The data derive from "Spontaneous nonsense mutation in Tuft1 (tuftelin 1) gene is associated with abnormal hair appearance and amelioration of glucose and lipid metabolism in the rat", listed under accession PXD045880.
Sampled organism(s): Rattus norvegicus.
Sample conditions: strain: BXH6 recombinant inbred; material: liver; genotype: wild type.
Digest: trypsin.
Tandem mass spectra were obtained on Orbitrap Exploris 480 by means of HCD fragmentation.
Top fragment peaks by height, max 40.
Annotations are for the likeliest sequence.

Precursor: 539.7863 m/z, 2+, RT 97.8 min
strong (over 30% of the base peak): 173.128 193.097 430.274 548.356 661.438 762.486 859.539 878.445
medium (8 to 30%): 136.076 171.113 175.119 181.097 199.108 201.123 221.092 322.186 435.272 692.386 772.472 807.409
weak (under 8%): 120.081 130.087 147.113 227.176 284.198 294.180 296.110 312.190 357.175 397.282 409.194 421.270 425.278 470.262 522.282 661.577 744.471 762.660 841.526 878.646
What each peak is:
147.113 → y1 +K
296.110 → y2 +C[Methylthio]
409.194 → y3 +L
522.282 → y4 +L
692.386 → y6 +GI
807.409 → y7 +D
878.445 → y8 +A
201.123 → b2 +SL
130.087 → y1-NH3
173.128 → a2
284.198 → int. GIL
357.175 → int. LADG
397.282 → int. GILL
Top hit: SLADGILLC[Methylthio]K
Est. probability: 0.99
PTMs: methylthio (MMTS) blocking on C9
Formula: C46H83N11O14S2
Monoisotopic mass: 1077.5562 Da
Matched intensity: 25%
Bond coverage: 7 of 9
Source protein: Plastin 1 (Pls1, A0A0G2QC04)
Protein positions: 158-167
Protein's organism: Rattus norvegicus
Precursor neutral mass: 1077.558 Da